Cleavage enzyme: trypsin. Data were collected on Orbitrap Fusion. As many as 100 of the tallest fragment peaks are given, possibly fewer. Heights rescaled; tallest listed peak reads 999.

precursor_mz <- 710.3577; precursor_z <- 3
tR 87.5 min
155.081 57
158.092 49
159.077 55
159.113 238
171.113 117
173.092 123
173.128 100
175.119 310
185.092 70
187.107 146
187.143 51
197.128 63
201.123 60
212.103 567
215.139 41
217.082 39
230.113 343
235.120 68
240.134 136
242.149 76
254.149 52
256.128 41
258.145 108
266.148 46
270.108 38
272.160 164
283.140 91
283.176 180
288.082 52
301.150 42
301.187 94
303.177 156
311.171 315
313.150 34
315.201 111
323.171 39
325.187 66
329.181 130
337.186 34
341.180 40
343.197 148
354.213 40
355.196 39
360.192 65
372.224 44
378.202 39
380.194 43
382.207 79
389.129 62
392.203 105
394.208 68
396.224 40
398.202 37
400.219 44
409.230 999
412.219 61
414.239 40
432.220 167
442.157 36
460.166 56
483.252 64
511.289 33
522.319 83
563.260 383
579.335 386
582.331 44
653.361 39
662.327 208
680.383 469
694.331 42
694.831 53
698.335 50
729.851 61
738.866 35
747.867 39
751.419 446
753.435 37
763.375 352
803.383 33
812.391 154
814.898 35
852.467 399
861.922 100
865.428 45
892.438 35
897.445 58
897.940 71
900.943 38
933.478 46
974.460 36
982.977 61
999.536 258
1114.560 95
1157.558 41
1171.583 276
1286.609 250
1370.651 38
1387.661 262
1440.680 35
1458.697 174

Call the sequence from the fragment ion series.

Given a precursor m/z of 710.3577 and a charge of 3+, the neutral mass equals 2128.051 Da.

The y ladder begins at 19.018 (water plus a proton) and is read from the C-terminus:
y1 175.119: +156.101 = R
y3 409.230: +234.111 = a gap, perhaps A + Y, or F + S, or H + P
y4 522.319: +113.089 = L/I
y5 579.335: +57.016 = G
y6 680.383: +101.048 = T
y7 751.419: +71.036 = A
y8 852.467: +101.048 = T
y9 999.536: +147.069 = F
y10 1114.560: +115.024 = D
y11 1171.583: +57.023 = G
y12 1286.609: +115.026 = D
y13 1387.661: +101.052 = T
y14 1458.697: +71.036 = A
From the end of the y ladder to the whole peptide (MH+): 670.36 = a gap (residues unknown)

b series from the N-terminal end, starting value H+ (1.007):
b? 230.113: +229.106 = a gap, perhaps Q + T
b? 329.181: +99.068 = V
b? 400.219: +71.038 = A

Joining the ladders at b 400.219 and y 1458.697: 271.15 = a gap (residues unknown)

Partial sequence: (229.106 Da)VA(271.15 Da)ATDGDFTATGL(234.111 Da)R. Each L may be isoleucine.

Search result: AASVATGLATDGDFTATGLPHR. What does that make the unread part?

Gap 229.106 -> AAS (229.106)
Gap 271.15 -> TGL (271.153)
Gap 234.111 -> PH (234.112)
Calculated mass 2128.055 Da; observed 2128.051 Da.

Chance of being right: 99%
Peak identities:
| m/z | ion |
|---|---|
| 175.119 | y(1) |
| 409.230 | y(3) |
| 522.319 | y(4) |
| 579.335 | y(5) |
| 680.383 | y(6) |
| 751.419 | y(7) |
| 852.467 | y(8) |
| 999.536 | y(9) |
| 1114.560 | y(10) |
| 1171.583 | y(11) |
| 1286.609 | y(12) |
| 1387.661 | y(13) |
| 694.331 | y(13)^2 |
| 1458.697 | y(14) |
| 729.851 | y(14)^2 |
| 814.898 | y(16)^2 |
| 865.428 | y(17)^2 |
| 900.943 | y(18)^2 |
| 230.113 | b(3) |
| 329.181 | b(4) |
| 400.219 | b(5) |
| 158.092 | y(1)-17 |
| 392.203 | y(3)-17 |
| 1440.680 | y(14)-18 |
| 892.438 | y(18)-17^2 |
| 212.103 | b(3)-18 |
| 311.171 | b(4)-18 |
| 382.207 | b(5)-18 |
| 483.252 | b(6)-18 |
| 653.361 | b(8)-18 |
| 301.187 | a(4) |
| 372.224 | a(5) |
| 155.081 | internal AT-18 |
| 159.077 | internal AS |
| 159.113 | internal SV-28 |
| 171.113 | internal VA |
| 173.092 | internal AT |
| 187.107 | internal SV |
| 217.082 | internal TD |
| 235.120 | internal PH |
| 240.134 | internal ASV-18 |
| 242.149 | internal GLA |
| 254.149 | internal VAT-18 |
| 258.145 | internal ASV |
| 272.160 | internal VAT |
| 288.082 | internal DGD |
| 343.197 | internal ATGL |
| 389.129 | internal TDGD |
| 694.831 | y(13)^2+i |
Likely also present: ITYIEHNGTQHTVEVANGLTVMEGAR (4+, m/z 710.85): b(2) 215.139, y(3) 303.177, b(3) 378.202, y(4) 432.220, y(5) 563.260, y(6) 662.327, y(7) 763.375, y(9) 933.478, b(10) 1157.558